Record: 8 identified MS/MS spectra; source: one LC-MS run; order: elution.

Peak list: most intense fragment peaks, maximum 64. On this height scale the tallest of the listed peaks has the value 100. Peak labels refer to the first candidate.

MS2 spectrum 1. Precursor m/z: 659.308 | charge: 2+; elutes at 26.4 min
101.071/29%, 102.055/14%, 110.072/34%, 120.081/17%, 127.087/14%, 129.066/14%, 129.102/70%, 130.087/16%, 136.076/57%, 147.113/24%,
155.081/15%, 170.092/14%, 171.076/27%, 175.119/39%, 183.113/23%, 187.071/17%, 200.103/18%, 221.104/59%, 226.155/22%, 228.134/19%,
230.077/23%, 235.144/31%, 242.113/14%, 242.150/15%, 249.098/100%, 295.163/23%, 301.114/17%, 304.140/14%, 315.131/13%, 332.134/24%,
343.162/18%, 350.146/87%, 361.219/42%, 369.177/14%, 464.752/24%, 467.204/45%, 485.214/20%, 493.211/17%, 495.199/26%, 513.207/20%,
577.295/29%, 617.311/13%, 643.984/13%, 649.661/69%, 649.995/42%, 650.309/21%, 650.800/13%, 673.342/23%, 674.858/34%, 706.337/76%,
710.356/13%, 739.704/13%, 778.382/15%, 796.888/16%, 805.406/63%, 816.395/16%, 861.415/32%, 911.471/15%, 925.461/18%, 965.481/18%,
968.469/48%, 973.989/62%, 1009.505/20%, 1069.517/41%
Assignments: y1 (175.119), y3 (361.219), y5 (577.295), y6 (706.337), y7 (805.406), y8 (968.469), y9 (1069.517), b2 (249.098), b3 (350.146), b4 (513.207), b3-H2O (332.134), b4-H2O (495.199), a2 (221.104), a4 (485.214), prec-H2O++ (650.309), prec-NH3++ (650.800), imm Q (101.071), imm E (102.055), imm H (110.072), imm Y (136.076)
Peptide: [Gln->pyro-Glu]-QHTYVETDSVR
Certainty: 0.99
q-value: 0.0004 | Species: Drosophila melanogaster

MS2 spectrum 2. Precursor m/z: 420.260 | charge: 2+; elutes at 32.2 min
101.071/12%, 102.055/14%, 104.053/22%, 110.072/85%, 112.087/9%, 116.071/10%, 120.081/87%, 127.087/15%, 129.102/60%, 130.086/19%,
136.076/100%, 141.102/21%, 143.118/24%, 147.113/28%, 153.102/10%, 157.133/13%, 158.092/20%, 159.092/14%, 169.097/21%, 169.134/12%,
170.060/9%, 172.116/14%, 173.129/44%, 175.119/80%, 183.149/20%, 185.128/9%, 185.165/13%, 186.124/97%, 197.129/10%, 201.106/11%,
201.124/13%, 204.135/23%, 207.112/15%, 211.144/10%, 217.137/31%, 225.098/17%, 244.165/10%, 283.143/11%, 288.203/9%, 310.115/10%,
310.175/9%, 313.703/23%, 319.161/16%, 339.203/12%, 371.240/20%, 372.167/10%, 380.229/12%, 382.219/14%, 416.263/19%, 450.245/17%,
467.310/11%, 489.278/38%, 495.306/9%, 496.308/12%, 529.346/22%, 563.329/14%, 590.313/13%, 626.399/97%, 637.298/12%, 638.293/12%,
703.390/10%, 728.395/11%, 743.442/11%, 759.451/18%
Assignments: y1 (175.119), y2 (288.203), y3 (416.263), y4 (529.346), y5 (626.399), y5++ (313.703), y1-NH3 (158.092), a2 (186.124), internal PLQ (339.203), imm Q (101.071), imm R-NH3 (112.087)
Peptide: NVPLQLR
Certainty: 0.95
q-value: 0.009

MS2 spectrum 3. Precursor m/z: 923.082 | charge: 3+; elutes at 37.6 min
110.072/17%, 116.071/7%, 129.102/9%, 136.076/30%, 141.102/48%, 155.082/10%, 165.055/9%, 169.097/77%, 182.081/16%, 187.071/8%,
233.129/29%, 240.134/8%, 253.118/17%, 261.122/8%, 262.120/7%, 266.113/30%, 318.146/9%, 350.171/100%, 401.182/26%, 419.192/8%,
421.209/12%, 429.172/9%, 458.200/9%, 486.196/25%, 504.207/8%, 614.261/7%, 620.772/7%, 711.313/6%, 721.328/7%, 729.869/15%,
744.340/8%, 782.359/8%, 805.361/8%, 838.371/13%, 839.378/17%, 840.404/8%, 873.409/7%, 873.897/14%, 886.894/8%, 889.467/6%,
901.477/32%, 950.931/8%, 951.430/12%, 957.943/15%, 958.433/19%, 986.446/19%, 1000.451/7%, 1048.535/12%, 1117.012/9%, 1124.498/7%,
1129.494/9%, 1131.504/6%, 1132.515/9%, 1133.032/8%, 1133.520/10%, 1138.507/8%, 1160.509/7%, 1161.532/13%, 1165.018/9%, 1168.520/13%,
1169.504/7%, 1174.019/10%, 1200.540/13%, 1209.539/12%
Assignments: y1 (182.081), y2 (253.118), y3 (350.171), y4 (421.209), y12 (1131.504), y23++ (1132.515), b2 (187.071), b5 (504.207), b13++ (711.313), b23++ (1138.507), b24++ (1174.019), b25++ (1209.539), b3-H2O (266.113), b4-H2O (429.172), b5-H2O (486.196), b9-H2O (838.371), b12-H2O++ (620.772), b23-H2O++ (1129.494), b24-H2O++ (1165.018), b25-H2O++ (1200.540), internal AAP (240.134), internal GPY (318.146), imm H (110.072), imm Y (136.076)
Peptide: EGPYGPAPSHQHYSAGPAGHGGYAAPAY
Certainty: 0.90
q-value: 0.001

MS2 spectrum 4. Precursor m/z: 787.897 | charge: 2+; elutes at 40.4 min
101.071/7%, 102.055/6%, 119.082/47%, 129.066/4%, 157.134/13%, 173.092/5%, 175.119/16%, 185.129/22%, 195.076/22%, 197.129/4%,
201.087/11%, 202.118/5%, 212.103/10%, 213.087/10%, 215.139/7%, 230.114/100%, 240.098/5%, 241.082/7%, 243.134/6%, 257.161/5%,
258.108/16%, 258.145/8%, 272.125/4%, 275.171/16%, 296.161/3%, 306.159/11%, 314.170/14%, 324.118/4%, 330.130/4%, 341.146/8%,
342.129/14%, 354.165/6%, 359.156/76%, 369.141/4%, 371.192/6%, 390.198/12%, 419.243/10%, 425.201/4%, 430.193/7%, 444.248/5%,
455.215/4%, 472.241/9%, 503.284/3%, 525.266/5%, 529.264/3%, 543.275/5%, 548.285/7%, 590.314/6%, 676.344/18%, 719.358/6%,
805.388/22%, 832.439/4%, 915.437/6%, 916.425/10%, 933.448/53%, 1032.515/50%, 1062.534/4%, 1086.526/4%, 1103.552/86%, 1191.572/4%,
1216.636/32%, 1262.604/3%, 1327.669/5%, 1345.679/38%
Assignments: y1 (175.119), y2 (306.159), y3 (419.243), y4 (548.285), y5 (676.344), y6 (805.388), y7 (933.448), y8 (1032.515), y9 (1103.552), y10 (1216.636), y11 (1345.679), b2 (230.114), b3 (359.156), b4 (472.241), b5 (543.275), y7-H2O (915.437), y7-NH3 (916.425), y9-NH3 (1086.526), y11-H2O (1327.669), b2-H2O (212.103), b2-NH3 (213.087), b3-H2O (341.146), b3-NH3 (342.129), b4-NH3 (455.215), b5-H2O (525.266), a2 (202.118), a4 (444.248), internal IA-CO (157.134), internal IA (185.129), internal EI-CO (215.139), internal QE-H2O (240.098), internal EI (243.134), internal QE (258.108), internal EIA-H2O (296.161), internal EIA (314.170), internal QEI (371.192), imm Q (101.071), imm E (102.055)
Peptide: TQEIAVQEQEIMR
Certainty: 0.99
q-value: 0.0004 | Species: Drosophila melanogaster

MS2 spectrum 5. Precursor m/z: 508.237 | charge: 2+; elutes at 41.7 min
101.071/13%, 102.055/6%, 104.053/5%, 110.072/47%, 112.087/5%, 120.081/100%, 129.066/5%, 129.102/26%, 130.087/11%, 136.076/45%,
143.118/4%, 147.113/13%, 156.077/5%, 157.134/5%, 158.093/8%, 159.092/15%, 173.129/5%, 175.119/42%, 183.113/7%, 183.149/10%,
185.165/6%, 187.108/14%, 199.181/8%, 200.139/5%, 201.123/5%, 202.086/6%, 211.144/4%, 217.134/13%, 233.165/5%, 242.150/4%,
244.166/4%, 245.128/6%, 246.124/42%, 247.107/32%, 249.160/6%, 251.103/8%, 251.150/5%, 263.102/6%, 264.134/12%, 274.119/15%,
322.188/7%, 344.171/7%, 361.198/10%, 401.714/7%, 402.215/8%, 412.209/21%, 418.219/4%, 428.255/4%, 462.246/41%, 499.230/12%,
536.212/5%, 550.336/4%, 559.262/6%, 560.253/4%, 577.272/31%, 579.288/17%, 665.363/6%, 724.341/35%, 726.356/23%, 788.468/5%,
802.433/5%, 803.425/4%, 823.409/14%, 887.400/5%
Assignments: y1 (175.119), y2 (361.198), y3 (462.246), y4 (577.272), y5 (724.341), y6 (887.400), y1-NH3 (158.093), y2-NH3 (344.171), y4-H2O (559.262), b2-H2O (274.119), b4-H2O (536.212), a1 (101.071), a2 (264.134), prec-H2O++ (499.230), internal FD (263.102), imm R-NH3 (112.087), imm F (120.081), imm Y (136.076), imm W (159.092)
Peptide: QYFDTWR
Certainty: 0.99
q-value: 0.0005 | Species: Drosophila melanogaster

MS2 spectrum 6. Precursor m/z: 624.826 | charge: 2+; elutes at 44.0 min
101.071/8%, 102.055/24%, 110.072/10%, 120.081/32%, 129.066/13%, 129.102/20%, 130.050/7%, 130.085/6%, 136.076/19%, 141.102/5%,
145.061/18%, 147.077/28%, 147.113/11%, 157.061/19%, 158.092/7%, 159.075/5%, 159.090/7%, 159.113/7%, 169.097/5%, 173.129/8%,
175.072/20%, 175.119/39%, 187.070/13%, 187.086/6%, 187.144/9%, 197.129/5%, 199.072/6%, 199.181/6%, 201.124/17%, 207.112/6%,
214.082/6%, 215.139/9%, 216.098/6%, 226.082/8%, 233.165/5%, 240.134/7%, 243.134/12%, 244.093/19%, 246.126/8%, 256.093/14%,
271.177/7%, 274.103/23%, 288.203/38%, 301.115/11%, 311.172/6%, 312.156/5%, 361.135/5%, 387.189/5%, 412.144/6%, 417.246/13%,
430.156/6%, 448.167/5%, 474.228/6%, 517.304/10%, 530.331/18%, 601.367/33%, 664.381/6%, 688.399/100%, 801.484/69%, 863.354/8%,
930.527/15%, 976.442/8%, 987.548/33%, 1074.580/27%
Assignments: y1 (175.119), y2 (288.203), y3 (417.246), y4 (530.331), y5 (601.367), y6 (688.399), y7 (801.484), y8 (930.527), y9 (987.548), y10 (1074.580), b2 (175.072), b5 (448.167), y1-NH3 (158.092), y2-NH3 (271.177), b2-H2O (157.061), b3-H2O (244.093), b4-H2O (301.115), b5-H2O (430.156), a2 (147.077), internal SG (145.061), internal SA (159.075), internal LS-CO (173.129), internal GE (187.070), internal LS (201.124), internal EL-CO (215.139), internal EL (243.134), internal SGE-H2O (256.093), internal SGE (274.103), internal SSGE (361.135), internal SGEL (387.189), imm E (102.055)
Peptide: SSSGELSALELR
Certainty: 0.99
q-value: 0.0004 | Species: Drosophila melanogaster

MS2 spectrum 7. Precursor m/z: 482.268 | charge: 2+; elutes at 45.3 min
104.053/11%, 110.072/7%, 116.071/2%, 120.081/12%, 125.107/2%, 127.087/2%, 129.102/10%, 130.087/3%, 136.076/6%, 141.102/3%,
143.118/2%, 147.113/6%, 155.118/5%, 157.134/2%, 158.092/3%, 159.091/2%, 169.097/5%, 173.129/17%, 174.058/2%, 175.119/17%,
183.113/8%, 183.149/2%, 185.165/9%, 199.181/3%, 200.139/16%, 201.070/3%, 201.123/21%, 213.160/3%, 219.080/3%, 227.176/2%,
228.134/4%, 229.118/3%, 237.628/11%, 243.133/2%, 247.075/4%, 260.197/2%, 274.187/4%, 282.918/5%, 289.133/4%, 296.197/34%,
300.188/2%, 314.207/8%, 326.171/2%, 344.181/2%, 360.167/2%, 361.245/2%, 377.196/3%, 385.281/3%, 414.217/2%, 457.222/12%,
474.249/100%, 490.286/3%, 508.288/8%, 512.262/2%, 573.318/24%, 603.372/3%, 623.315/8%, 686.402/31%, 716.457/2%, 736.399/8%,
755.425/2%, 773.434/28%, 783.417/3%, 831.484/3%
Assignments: y1 (175.119), y2 (274.187), y4 (508.288), y5 (623.315), y6 (736.399), b2 (228.134), y1-NH3 (158.092), a2 (200.139), imm Y (136.076)
Peptide: NLIDAYVR
Certainty: 0.90
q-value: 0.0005

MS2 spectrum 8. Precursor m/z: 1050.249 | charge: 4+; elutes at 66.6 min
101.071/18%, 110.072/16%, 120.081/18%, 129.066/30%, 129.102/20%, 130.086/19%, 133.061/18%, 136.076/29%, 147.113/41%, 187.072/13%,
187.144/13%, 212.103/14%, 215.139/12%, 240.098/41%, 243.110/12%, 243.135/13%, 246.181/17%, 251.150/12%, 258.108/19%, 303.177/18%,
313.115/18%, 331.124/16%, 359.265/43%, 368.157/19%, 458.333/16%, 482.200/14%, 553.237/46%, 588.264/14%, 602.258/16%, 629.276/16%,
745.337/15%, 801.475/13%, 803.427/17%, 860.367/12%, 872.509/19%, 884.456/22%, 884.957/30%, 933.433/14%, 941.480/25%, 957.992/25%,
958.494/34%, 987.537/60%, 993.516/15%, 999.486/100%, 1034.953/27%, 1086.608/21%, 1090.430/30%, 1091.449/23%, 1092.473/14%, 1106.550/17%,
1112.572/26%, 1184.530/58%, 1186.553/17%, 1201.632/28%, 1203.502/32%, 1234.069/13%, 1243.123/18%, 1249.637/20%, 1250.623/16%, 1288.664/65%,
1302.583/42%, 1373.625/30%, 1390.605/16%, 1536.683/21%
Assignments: y1 (147.113), y2 (246.181), y3 (359.265), y4 (458.333), y7 (801.475), y8 (872.509), y9 (987.537), y10 (1086.608), y11 (1201.632), y12 (1288.664), b8 (860.367), b10 (1090.430), b11++ (602.258), b12 (1302.583), b13 (1373.625), b14 (1536.683), b19++ (1034.953), b22++ (1184.530), b23++ (1234.069), y1-H2O (129.102), y1-NH3 (130.086), b27-NH3++ (1390.605), internal AD (187.072), internal TL-CO (187.144), internal TL (215.139), internal GGDT (331.124), imm Y (136.076)
Peptide: ASSLRDDDDDLVAYSDKSDIADVGGDTLSDVDADDLVLVK
Certainty: 0.99
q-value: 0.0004 | Species: Drosophila melanogaster

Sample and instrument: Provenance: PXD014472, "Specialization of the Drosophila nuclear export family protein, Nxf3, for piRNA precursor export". The analysed material came from Drosophila melanogaster. Ovaries from about 100 w1118 flies lysed in RIPA buffer, Nxf3 immunoprecipitated with an antibody on protein A/G magnetic beads, trypsin-digested on beads, analysed on a Q Exactive HF and searched with SequestHT in Proteome Discoverer 2.2. Experimental condition: strain: w1118; material: ovary; genotype: wild type (control); time: 3-5 days old; treatment: Nxf3 immunoprecipitation; extract: anti-Nxf3 immunoprecipitate, on-bead trypsin digest. The proteins had been digested by trypsin. Instrument = Q Exactive HF; fragmentation = HCD.